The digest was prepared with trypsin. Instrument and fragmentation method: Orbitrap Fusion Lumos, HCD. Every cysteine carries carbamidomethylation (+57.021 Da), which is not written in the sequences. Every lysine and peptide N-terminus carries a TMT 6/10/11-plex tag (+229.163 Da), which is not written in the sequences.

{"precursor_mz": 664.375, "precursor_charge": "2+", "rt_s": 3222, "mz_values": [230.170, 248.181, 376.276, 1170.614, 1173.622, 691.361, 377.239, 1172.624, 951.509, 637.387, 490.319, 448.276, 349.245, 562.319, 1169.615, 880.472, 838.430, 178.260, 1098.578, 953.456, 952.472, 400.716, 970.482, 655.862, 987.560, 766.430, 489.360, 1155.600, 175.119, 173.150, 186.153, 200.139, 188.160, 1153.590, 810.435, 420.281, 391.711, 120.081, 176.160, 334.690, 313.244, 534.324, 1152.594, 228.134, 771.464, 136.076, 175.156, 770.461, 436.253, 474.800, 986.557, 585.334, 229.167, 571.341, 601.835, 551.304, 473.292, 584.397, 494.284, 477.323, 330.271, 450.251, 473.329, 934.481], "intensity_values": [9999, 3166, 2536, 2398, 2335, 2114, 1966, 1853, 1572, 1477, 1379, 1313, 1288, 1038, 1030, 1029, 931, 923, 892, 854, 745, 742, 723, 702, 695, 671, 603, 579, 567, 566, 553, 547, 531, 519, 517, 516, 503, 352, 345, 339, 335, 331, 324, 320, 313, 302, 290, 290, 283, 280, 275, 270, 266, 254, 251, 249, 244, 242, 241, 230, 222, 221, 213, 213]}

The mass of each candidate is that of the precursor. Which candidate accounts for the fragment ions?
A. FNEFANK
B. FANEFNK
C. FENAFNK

Candidate B.

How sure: 99%
Fragment matches:
- F immonium, 120.081
- whole tag, 230.170
- a1, 349.245
- y1, 376.276
- b1, 377.239
- a2, 420.281
- b2, 448.276
- y2-NH3, 473.292
- y2, 490.319
- a3, 534.324
- b3, 562.319
- y3, 637.387
- precursor-NH3++, 655.862
- b4, 691.361
- y4, 766.430
- a5, 810.435
- b5, 838.430
- y5, 880.472
- y6-NH3, 934.481
- y6, 951.509
- b6, 952.472